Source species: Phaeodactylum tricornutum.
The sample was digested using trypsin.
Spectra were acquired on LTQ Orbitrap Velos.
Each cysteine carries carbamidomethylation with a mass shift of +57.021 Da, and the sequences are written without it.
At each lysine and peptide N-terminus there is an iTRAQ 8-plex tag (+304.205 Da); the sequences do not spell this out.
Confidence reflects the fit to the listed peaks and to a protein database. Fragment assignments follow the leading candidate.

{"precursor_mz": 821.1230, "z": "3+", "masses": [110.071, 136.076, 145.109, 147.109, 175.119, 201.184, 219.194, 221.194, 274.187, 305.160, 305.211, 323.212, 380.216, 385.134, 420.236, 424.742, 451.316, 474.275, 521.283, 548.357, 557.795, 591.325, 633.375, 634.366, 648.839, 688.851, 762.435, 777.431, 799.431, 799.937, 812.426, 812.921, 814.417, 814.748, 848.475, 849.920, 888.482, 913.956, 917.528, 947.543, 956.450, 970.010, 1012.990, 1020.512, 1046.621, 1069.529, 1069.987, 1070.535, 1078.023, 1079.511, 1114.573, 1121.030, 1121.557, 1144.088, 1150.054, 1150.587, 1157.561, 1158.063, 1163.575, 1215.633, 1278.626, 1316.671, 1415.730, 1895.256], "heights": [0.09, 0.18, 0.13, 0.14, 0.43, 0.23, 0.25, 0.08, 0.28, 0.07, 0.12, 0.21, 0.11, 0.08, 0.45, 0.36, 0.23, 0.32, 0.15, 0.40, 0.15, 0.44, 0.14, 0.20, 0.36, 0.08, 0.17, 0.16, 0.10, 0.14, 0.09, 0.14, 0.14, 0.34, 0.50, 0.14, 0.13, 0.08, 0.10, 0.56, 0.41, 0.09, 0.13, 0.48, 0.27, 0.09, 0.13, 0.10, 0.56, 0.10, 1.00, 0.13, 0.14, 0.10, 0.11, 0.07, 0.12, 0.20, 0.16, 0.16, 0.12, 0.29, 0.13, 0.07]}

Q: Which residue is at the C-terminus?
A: Arginine (R).

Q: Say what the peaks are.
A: y1 +R (175.119), y2 +V (274.187), y7(2+) (380.216), y8 +E (888.482), y10 +PE (1114.573), y10(2+) (557.795), y11 +T (1215.633), y12 +T (1316.671), y13 +V (1415.730), b4 (633.375), b6 +SG (777.431), b7 +A (848.475), b8 +V (947.543), b9 +V (1046.621), intact tag (305.211)

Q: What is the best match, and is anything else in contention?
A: ASAVSGAVVVTTPEEVSLADVR [confident, 99%]

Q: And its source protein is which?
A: Cytosolic Fe-S cluster assembly factor NUBP1 homolog (PTTT1_LOCUS53760, A0A8J9X8T3), residues 215 to 236.

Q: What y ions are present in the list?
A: y1, y2, y7, y8, y10, y11, y12 and y13.

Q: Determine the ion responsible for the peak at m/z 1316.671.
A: The peak at m/z 1316.671 belongs to y12, i.e. the last 12 residues (TTPEEVSLADVR), charge 1+.

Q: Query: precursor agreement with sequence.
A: Theoretical m/z = 821.1199, thus error = +3.8 ppm.